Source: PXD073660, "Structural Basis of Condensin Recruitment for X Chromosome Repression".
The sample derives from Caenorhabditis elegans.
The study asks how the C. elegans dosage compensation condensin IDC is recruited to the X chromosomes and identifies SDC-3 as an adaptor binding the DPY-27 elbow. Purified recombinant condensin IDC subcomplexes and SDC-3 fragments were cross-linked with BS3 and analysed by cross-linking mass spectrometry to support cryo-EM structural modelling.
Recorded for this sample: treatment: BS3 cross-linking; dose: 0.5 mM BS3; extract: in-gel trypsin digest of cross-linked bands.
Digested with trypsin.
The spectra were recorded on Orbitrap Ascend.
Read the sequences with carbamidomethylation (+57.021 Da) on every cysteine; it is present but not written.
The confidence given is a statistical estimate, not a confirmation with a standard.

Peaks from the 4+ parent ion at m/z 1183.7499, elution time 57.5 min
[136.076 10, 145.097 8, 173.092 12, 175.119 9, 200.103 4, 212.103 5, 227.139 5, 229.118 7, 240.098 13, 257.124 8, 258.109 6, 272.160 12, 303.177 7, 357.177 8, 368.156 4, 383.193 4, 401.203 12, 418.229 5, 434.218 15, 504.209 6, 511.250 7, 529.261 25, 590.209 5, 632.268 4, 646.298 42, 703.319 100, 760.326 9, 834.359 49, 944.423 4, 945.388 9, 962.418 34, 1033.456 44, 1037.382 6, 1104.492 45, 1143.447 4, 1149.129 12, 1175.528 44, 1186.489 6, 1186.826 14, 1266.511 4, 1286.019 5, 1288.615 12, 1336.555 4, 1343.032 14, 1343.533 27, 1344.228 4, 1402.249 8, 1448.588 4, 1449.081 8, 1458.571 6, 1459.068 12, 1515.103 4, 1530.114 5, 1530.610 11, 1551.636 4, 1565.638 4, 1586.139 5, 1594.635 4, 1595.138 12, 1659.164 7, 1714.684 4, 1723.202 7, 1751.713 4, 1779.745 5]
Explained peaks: 175.119 y(1), 303.177 y(2), 434.218 y(3), 646.298 y(5), 703.319 y(6), 834.359 y(7), 962.418 y(8), 1033.456 y(9), 1104.492 y(10), 1175.528 y(11), 1288.615 y(12), 173.092 b(2), 272.160 b(3), 401.203 b(4), 529.261 b(5), 1565.638 b(14), 1343.032 b(22)²⁺, 1448.588 b(24)²⁺, 1530.114 b(25)²⁺, 1594.635 b(26)²⁺, 945.388 y(8)-NH3, 383.193 b(4)-H2O, 511.250 b(5)-H2O, 145.097 a(2), 200.103 internal-AQ, 212.103 internal-PN, 229.118 internal-VE, 240.098 internal-EQ-H2O, 257.124 internal-QQ, 258.109 internal-EQ, 357.177 internal-VEQ, 504.209 internal-PNYE, 590.209 internal-PFDDD, 632.268 internal-PNYEQ, 760.326 internal-PNYEQQ, 136.076 imm(Y), 1343.533 b(22)²⁺ isotope, 1449.081 b(24)²⁺ isotope, 1530.610 b(25)²⁺ isotope, 1595.138 b(26)²⁺ isotope
Ranked matches: {"TAVEQPFDDDFANDYYDEDRYDPNYEQQLAAAQMGPDMQR": 0.99}
PTMs: none; Elemental formula: C203H287N53O75S2; Mass error: -0.2 ppm; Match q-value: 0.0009; Protein's organism: Caenorhabditis elegans; Residues whose order the peaks leave open: T1-A2, P6-D14, Y15-D22, P23-N24, P36-D37